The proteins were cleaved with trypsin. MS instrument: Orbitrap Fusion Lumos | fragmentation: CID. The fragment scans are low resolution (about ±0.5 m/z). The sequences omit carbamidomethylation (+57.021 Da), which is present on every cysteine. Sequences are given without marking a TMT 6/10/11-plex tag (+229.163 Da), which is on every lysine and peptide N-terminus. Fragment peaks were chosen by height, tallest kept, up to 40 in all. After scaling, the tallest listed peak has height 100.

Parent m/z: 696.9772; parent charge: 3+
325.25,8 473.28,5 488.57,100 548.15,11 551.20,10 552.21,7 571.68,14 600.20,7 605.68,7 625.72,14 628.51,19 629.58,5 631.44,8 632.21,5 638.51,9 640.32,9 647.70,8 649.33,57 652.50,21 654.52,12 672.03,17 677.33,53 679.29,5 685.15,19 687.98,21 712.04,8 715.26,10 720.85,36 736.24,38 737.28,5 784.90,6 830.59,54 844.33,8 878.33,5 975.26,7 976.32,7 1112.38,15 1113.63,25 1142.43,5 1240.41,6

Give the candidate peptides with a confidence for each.
AWLDEDS[+79.9663]NLSPS[+79.9663]PLR
Probability: 99%

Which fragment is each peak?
[(325.25, "y5(2+)"), (473.28, "y8-H2O(2+)"), (551.20, "y5-H3PO4"), (571.68, "b8-H3PO4(2+)"), (600.20, "b3"), (628.51, "b9-H3PO4(2+)"), (638.51, "y11-H3PO4(2+) or y6-H3PO4"), (649.33, "y5"), (672.03, "b10-H3PO4(2+)"), (677.33, "b9(2+)"), (687.98, "y11(2+)"), (712.04, "b10-H2O(2+)"), (715.26, "b4"), (720.85, "b10(2+)"), (736.24, "y6"), (737.28, "y6 13C"), (844.33, "b5"), (1112.38, "y9-H2O"), (1142.43, "b8-H3PO4"), (1240.41, "b8")]